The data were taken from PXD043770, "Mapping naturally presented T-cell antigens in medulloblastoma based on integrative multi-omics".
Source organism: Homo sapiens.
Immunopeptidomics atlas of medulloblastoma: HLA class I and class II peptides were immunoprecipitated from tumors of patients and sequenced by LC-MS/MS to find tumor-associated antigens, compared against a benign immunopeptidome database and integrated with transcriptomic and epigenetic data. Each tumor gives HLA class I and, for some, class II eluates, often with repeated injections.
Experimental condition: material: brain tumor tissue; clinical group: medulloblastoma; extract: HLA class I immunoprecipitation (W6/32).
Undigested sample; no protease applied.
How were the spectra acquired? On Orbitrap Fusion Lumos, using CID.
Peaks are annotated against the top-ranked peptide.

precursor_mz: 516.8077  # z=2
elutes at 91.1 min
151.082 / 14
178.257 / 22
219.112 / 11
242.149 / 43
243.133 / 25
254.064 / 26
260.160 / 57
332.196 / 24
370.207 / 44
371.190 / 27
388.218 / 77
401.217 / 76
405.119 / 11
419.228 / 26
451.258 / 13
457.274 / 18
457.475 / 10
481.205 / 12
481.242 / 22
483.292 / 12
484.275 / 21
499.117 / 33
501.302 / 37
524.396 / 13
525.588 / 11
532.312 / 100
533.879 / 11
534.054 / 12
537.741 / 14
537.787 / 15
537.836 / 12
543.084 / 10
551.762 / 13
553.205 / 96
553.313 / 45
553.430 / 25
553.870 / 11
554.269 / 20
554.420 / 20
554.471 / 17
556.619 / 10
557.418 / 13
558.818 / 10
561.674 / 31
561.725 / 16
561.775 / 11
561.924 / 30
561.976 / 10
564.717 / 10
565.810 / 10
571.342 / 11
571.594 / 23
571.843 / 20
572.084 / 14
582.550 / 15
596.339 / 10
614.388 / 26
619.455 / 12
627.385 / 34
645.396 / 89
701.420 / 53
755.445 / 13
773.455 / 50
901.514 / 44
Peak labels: 219.112 (b2), 242.149 (y2-H2O), 243.133 (y2-NH3), 260.160 (y2), 332.196 (b3), 370.207 (y3-H2O), 371.190 (y3-NH3), 388.218 (y3), 401.217 (b4-H2O), 419.228 (b4), 483.292 (y4-H2O), 484.275 (y4-NH3), 501.302 (y4), 532.312 (b5), 614.388 (y5), 627.385 (b6-H2O), 645.396 (b6), 701.420 (y6), 755.445 (b7-H2O), 773.455 (b7), 901.514 (b8)
Interpretation: FAISILQQI
Conf.: low
Alternative assignments: FAISILQQL (very low)
Leucine and isoleucine cannot be told apart here.